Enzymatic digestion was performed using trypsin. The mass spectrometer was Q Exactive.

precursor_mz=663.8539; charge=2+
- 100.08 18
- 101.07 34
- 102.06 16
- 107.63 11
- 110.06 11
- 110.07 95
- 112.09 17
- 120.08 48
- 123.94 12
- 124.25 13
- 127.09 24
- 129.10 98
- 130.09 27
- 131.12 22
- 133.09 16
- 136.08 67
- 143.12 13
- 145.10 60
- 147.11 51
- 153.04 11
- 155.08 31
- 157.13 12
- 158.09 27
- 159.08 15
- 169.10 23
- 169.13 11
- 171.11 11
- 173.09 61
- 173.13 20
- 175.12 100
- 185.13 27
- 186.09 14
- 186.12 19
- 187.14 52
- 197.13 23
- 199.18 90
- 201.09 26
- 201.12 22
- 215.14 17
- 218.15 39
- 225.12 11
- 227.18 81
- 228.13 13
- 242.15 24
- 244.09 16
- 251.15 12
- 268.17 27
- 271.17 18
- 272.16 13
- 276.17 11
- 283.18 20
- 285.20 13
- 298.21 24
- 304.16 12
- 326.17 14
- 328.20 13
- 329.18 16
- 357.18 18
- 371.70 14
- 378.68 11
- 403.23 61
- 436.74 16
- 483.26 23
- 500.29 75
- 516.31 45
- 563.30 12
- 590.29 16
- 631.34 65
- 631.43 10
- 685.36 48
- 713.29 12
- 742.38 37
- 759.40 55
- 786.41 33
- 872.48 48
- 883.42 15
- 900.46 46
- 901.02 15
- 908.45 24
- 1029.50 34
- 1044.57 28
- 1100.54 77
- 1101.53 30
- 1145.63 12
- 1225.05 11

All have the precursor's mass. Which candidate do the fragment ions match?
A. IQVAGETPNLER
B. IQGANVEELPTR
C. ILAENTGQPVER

Option C.

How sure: very high
Ion assignments: 175.12 = y1 +R; 304.16 = y2 +E; 403.23 = y3 +V; 500.29 = y4 +P; 685.36 = y6 +GQ; 786.41 = y7 +T; 900.46 = y8 +N; 1029.50 = y9 +E; 1100.54 = y10 +A; 227.18 = b2 +IL; 298.21 = b3 +A; 158.09 = y1-NH3; 483.26 = y4-NH3; 883.42 = y8-NH3; 199.18 = a2; 101.07 = immonium Q; 102.06 = immonium E; 112.09 = immonium R-NH3